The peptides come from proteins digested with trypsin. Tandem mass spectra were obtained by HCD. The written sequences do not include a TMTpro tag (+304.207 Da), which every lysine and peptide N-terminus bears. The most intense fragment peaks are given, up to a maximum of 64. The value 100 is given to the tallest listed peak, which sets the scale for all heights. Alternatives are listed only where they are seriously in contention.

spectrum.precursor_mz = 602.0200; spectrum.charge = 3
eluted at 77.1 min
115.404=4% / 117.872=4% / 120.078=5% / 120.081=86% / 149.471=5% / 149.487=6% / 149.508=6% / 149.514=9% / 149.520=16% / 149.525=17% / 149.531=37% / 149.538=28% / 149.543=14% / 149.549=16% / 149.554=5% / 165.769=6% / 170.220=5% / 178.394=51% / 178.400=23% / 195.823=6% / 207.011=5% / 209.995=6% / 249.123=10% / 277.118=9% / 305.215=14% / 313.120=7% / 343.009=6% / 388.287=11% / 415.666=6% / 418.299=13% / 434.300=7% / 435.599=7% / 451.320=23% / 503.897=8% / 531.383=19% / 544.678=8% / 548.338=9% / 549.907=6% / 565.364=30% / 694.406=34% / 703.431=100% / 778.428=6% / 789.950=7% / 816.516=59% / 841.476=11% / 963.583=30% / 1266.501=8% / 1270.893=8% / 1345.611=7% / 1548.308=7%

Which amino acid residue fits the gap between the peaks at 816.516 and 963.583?
That is a gap of 147.067, so it matches phenylalanine (F) (residue mass 147.068).

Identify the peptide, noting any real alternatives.
LIGDLFFENK
Match confidence: 0.99

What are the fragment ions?
120.081: F immonium; 249.123: FE-CO internal; 277.118: FE internal; 305.215: intact tag; 418.299: b1+; 451.320: y1+; 531.383: b2+; 548.338: y2-NH3+; 565.364: y2+; 694.406: y3+; 703.431: b4+; 816.516: b5+; 841.476: y4+; 963.583: b6+

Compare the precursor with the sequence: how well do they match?
The mass error is -2.5 ppm, as the calculated m/z is 602.0215.